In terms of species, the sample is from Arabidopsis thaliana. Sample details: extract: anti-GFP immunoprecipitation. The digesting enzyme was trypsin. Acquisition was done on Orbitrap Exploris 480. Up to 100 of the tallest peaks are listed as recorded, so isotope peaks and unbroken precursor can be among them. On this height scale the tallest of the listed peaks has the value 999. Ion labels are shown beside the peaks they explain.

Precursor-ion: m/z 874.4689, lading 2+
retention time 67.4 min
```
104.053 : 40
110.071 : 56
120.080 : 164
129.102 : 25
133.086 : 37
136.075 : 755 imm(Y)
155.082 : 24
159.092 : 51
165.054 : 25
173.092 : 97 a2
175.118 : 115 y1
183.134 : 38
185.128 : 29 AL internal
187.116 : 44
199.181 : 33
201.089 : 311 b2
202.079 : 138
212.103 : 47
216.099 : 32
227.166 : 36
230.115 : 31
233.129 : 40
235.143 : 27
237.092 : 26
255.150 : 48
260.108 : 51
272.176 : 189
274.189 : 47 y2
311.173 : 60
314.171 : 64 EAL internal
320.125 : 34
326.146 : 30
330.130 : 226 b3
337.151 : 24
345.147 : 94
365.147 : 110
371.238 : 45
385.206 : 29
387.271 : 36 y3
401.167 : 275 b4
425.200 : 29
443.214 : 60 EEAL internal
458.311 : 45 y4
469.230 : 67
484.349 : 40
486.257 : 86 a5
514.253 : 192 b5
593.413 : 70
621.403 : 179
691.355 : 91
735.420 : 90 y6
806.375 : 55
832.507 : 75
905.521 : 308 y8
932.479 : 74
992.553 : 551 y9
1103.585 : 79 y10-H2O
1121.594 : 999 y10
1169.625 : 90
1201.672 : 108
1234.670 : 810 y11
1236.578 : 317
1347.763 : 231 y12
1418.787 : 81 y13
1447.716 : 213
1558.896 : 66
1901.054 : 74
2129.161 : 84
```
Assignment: AEEALIESGLNYAIVR
Match confidence: 99%
Lower-ranked matches: nothing close
Elemental formula: C77H126N20O26
Theoretical neutral mass: 1746.9152 Da
Mass error: +4.6 ppm
Explained intensity: 63%
Backbone bonds with an ion: 12 of 15
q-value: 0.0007
Precursor neutral mass: 1746.923 Da
Order taken from the database: A1-E2, G9-L10, N11-Y12